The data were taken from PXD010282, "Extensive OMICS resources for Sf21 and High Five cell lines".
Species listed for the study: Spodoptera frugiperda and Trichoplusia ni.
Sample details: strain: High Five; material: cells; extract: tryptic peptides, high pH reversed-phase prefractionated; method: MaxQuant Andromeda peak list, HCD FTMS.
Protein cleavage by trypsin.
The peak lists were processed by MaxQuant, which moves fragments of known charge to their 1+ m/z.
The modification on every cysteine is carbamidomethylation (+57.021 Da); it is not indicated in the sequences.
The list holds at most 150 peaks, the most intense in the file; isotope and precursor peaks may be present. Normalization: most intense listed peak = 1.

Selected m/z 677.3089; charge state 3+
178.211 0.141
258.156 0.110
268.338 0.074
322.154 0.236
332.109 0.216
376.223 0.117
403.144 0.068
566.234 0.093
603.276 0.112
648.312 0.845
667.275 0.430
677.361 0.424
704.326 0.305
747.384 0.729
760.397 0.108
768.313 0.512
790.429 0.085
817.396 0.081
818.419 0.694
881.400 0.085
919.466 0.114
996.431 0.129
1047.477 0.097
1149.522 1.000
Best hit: RFGTADVATDDLTTEDM[+15.9949]R (very strong, 99%)
Calculated mass: 2028.9058 Da
Precursor error: -0.5 ppm
From protein: DNA replication licensing factor MCM6 (LOC113495298, A0A7E5VN70)
Marked peaks: 258.16: y2-CH4SO | 322.15: y2 | 332.11: int(TDD) | 566.23: y4 | 603.28: y5-CH4SO | 648.31: b6 | 667.28: y5 | 704.33: y6-CH4SO | 747.38: b7 | 768.31: y6 | 818.42: b8 | 881.40: y7 | 919.47: b9 | 996.43: y8 | 1149.52: b11